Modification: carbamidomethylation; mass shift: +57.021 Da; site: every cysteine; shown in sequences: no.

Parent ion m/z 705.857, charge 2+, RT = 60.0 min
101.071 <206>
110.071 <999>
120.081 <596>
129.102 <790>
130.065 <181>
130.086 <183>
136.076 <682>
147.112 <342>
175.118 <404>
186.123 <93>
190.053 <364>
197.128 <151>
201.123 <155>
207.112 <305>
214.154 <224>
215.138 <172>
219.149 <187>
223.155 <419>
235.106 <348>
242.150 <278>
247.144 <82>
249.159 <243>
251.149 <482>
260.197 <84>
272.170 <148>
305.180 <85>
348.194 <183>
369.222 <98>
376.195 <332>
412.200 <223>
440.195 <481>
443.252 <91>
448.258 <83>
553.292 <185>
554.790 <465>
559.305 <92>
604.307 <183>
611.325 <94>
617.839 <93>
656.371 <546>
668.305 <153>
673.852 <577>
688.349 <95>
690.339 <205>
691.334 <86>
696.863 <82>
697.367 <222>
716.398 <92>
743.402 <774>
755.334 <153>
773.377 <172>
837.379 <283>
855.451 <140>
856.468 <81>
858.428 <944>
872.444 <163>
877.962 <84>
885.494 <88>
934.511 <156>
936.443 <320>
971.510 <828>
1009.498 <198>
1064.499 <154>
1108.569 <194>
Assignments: 175.12 [y1 +R] | 656.37 [y6] | 743.40 [y7 +S] | 858.43 [y8 +D] | 971.51 [y9 +L] | 1108.57 [y10 +H] | 554.79 [y10(2+)] | 611.33 [y11(2+) +L] | 190.05 [b1 +(+42.01)-M(+15.99)] | 440.20 [b3 +LH] | 668.31 [b5 +LD] | 755.33 [b6 +S] | 376.20 [b3-CH4SO] | 604.31 [b5-CH4SO] | 691.33 [b6-CH4SO] | 412.20 [a3] | 673.85 [parent-CH4SO(2+)] | 110.07 [immonium H]
Proposed peptide: (+42.01)-M(+15.99)LHLDSPPLSSR (confident)
Modifications: acetylation on the N-terminus and oxidation on M1; Molecular formula: C60H99N17O20S; Calculated monoisotopic mass: 1409.6973 Da; Cleavages seen: 7 of 11; From protein: Neprilysin-2 (100115299, A0A7M7H5N6); Residues: 1-12; Observed mass: 1409.699 Da

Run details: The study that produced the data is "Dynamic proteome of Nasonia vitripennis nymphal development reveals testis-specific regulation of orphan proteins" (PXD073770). Species sampled: Nasonia vitripennis. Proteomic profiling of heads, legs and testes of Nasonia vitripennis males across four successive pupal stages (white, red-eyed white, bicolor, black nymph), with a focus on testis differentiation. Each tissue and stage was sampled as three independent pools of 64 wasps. Peptides were produced with trypsin as the protease. Analysis was carried out on Q Exactive HF.